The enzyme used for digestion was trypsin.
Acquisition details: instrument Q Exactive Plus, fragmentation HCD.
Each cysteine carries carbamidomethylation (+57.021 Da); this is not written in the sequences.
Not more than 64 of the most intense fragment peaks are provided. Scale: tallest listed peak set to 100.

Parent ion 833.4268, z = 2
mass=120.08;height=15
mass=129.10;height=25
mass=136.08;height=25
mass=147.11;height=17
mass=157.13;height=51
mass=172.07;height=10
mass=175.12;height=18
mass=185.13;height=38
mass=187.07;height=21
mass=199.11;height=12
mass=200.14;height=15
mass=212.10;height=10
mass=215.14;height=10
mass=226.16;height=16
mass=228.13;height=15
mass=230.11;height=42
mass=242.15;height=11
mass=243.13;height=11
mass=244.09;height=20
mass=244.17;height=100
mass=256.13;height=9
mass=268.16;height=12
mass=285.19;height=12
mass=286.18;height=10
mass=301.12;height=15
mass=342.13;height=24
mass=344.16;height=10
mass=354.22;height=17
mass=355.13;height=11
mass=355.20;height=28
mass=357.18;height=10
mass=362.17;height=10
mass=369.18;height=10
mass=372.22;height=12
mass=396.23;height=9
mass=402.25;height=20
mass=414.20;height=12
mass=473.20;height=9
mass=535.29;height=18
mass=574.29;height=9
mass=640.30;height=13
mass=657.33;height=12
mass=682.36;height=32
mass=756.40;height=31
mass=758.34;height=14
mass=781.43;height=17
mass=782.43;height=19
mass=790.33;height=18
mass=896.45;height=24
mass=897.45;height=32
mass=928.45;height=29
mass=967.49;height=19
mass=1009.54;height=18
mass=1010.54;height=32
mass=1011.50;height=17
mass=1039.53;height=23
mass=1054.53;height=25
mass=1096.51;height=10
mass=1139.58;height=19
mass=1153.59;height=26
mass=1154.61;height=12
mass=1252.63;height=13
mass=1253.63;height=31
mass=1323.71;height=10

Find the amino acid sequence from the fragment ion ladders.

At charge 2+, a precursor m/z of 833.4268 gives a neutral mass of 1664.839 Da.

Take water plus a proton (19.018) as the start and read the y series from the C-terminus:
y1 147.11: +128.09 = K
y2 244.17: +97.06 = P
y3 372.22: +128.05 = Q
y4 535.29: +163.07 = Y
y5 682.36: +147.07 = F
y6 781.43: +99.07 = V
y7 896.45: +115.02 = D
y8 1009.54: +113.09 = L/I
y10 1252.63: +243.09 = a gap, perhaps D + Q, or E + N, or G + W
Mass difference, last y ion to MH+: 413.22 = a gap of unknown composition

b series | from N-terminus | start H+ (1.007):
b2 185.13: +184.12 = a gap, perhaps A + L/I
b3 286.18: +101.05 = T
b? 657.33: +371.15 = a gap of unknown composition

The complement of y 1252.63 lies 128.04 from b 286.18: Q

Together the steps give [184.12 Da]TQ[243.09 Da]LDVFYQPK, with each open stretch written as its mass. I and L are not distinguished.

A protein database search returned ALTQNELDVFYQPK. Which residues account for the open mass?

AL accounts for the 184.12 gap (calc. 184.121).
NE accounts for the 243.09 gap (calc. 243.086).
Whole peptide: calculated 1664.841 Da, measured 1664.839.

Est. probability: 99%
Fragment assignments: immonium F = 120.08 | y1-H2O = 129.10 | immonium Y = 136.08 | y1 = 147.11 | a2 = 157.13 | b2 = 185.13 | y2-H2O = 226.16 | y2 = 244.17 | b3-H2O = 268.16 | b3 = 286.18 | int(TQN) = 344.16 | y3-H2O = 354.22 | y3-NH3 = 355.20 | int(NEL) = 357.18 | int(DVF) = 362.17 | y3 = 372.22 | b4-H2O = 396.23 | int(TQNE) = 473.20 | y4 = 535.29 | b6-NH3 = 640.30 | b6 = 657.33 | y5 = 682.36 | y6 = 781.43 | y7 = 896.45 | y8 = 1009.54 | y10 = 1252.63